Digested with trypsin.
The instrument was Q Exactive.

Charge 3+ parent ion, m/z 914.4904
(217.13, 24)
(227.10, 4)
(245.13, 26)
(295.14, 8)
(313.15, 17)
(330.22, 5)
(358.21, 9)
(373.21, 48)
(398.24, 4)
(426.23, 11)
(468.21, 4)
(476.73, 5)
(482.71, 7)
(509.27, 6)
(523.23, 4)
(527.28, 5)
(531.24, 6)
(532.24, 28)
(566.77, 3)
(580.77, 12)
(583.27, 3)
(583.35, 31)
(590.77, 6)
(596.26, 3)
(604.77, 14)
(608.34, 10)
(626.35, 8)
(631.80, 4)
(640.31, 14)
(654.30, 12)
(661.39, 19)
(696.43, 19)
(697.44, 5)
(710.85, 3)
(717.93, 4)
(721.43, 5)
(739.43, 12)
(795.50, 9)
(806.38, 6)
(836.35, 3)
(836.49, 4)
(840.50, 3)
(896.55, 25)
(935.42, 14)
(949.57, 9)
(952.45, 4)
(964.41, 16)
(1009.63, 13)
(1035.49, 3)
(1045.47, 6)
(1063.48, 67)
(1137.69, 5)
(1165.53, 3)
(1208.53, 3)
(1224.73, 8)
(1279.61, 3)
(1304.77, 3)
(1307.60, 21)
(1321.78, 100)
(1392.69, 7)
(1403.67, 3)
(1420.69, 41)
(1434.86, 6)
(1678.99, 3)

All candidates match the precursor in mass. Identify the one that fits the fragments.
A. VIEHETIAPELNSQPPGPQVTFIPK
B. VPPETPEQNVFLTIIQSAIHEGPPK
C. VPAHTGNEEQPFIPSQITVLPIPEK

Answer: C
How many b and y ions does each candidate match? 0 for A, 2 for B and 23 for C.

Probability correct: 99%
Matched peaks:
  217.13 PF-28 internal
  227.10 PE internal
  245.13 PF internal
  295.14 PSQ-18 internal
  313.15 PSQ internal
  358.21 PFI internal
  373.21 y3
  426.23 IPSQ internal
  468.21 b9^2
  523.23 b10-18^2
  527.28 PSQIT internal
  532.24 b10^2
  580.77 b11^2
  583.35 y5
  626.35 PSQITV internal
  654.30 b12^2
  661.39 y12^2
  696.43 y6
  697.44 y6 M+1
  710.85 b13^2
  717.93 y13^2
  795.50 y7
  806.38 b8
  896.55 y8
  935.42 b9
  1009.63 y9
  1035.49 a10
  1045.47 b10-18
  1063.48 b10
  1137.69 y10
  1224.73 y11
  1279.61 a12
  1307.60 b12
  1321.78 y12
  1392.69 a13
  1403.67 b13-17
  1420.69 b13
  1434.86 y13
  1678.99 y15